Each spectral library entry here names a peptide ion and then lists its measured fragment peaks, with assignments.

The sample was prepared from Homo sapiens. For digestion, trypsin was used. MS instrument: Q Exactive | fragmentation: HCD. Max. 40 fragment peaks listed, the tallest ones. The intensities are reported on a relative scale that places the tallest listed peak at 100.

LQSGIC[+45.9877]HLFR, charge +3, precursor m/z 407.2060
86.097 ... 100% <immonium L/I>; 101.071 ... 3% <immonium Q>; 110.072 ... 9% <immonium H>; 120.081 ... 9% <immonium F>; 129.052 ... 9%; 129.102 ... 5%;
131.118 ... 16%; 136.076 ... 5%; 143.118 ... 3%; 147.113 ... 7%; 149.023 ... 6%; 157.084 ... 4%;
175.119 ... 9% <y1>; 191.104 ... 3%; 208.096 ... 3%; 223.064 ... 4%; 225.124 ... 5% <b2-NH3>; 233.165 ... 3%;
239.089 ... 19%; 242.150 ... 5% <b2>; 258.144 ... 3% <int(SGI)>; 286.669 ... 8% <y4²⁺>; 301.140 ... 6%; 322.187 ... 7% <y2>;
341.180 ... 3%; 351.187 ... 4%; 361.117 ... 3%; 361.168 ... 10% <y5²⁺>; 417.710 ... 3% <y6²⁺>; 435.272 ... 10% <y3>;
446.220 ... 6% <y7²⁺>; 447.346 ... 3%; 489.736 ... 12% <y8²⁺>; 532.436 ... 3%; 536.244 ... 3%; 544.760 ... 5% <y9-H2O²⁺>;
545.255 ... 14% <y9-NH3²⁺>; 572.330 ... 9% <y4>; 721.326 ... 18% <y5>; 891.432 ... 3% <y7>
Estimated confidence: 99%